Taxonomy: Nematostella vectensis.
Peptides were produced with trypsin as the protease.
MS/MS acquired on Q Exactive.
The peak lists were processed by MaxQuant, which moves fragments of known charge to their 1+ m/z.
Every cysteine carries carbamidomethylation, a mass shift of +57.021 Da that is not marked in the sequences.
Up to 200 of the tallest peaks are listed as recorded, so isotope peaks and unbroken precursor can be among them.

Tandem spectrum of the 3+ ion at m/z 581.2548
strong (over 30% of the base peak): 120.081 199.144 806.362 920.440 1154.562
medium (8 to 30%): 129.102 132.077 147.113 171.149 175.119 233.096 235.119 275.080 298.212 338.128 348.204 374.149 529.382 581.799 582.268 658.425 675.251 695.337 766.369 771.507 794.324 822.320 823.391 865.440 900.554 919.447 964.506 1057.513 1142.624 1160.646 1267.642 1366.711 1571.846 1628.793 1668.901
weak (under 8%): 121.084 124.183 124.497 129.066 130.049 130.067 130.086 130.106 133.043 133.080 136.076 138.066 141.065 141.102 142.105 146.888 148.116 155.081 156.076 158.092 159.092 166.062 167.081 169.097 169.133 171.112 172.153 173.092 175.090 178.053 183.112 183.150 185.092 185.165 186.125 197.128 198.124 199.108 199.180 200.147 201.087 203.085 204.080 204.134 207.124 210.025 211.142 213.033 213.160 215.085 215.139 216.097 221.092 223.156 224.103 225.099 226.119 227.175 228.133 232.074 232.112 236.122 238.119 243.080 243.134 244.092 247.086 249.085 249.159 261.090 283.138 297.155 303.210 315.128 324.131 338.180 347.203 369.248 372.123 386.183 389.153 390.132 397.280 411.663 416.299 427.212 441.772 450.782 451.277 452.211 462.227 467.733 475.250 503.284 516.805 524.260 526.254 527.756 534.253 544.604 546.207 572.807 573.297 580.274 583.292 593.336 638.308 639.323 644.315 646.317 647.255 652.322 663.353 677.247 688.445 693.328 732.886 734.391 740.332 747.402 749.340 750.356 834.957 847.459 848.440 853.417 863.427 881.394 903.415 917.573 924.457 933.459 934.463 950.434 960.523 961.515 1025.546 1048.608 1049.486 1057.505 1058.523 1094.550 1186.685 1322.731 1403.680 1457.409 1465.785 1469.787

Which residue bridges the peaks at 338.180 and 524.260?
That is a gap of 186.080, so it matches tryptophan (W) (residue mass 186.079).

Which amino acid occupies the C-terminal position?
Arginine [R].

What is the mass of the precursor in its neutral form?
The value is 1740.743 Da, the product of (m/z − 1.00728) and 3.

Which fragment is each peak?
175.12 y1 +R | 338.18 y2 +Y | 524.26 y3 +W | 652.32 y4 +Q | 766.37 y5 +N | 823.39 y6 +G | 920.44 y7 +P | 534.25 y8++ +F | 546.21 b4 | 675.25 b5 +E | 338.13 b5++ | 822.32 b6 +F | 411.66 b6++ | 158.09 y1-NH3 | 749.34 y5-NH3 | 806.36 y6-NH3 | 903.42 y7-NH3 | 452.21 y7-NH3++ | 133.04 a1 | 647.26 a5 | 794.32 a6 | 120.08 imm. F | 136.08 imm. Y | 159.09 imm. W | 121.08 imm. F iso1

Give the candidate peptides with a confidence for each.
- CDRNEFPGNQWYR, probability 99%

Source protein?
UMOD/GP2/OIT3-like D8C domain-containing protein (NEMVEDRAFT_v1g239786, A7RPI5), residues 70 to 82.

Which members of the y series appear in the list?
y1, y2, y3, y4, y5, y6, y7 and y8.